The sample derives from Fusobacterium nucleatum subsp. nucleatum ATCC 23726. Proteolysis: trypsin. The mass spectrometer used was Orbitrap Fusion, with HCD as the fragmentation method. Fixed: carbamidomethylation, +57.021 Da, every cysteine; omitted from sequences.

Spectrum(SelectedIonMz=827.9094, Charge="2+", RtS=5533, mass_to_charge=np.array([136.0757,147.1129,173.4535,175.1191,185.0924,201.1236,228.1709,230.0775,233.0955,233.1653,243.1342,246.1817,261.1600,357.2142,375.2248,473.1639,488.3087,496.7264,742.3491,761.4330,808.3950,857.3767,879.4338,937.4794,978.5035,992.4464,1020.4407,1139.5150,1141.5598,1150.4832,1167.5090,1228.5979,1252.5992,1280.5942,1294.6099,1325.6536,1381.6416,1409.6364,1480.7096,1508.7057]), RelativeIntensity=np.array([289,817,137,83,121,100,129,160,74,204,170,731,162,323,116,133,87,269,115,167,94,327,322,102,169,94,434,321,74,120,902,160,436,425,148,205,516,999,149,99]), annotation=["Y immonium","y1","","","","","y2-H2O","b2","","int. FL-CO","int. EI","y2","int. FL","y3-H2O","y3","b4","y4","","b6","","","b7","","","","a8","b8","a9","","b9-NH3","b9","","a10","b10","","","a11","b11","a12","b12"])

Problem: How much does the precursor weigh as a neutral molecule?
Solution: By the relation M = (m/z − 1.00728) × 2, M is 1653.804 Da.

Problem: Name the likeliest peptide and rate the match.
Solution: DNNEIRDYFLEVK - 0.99

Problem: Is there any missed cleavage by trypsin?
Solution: 1 missed, following R6.

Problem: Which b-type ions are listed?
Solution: b2, b4, b6, b7, b8, b9, b10, b11 and b12.

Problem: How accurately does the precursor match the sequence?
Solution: The error is +2.7 ppm, given a calculated m/z of 827.9072.

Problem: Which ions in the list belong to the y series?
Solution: y1, y2, y3 and y4.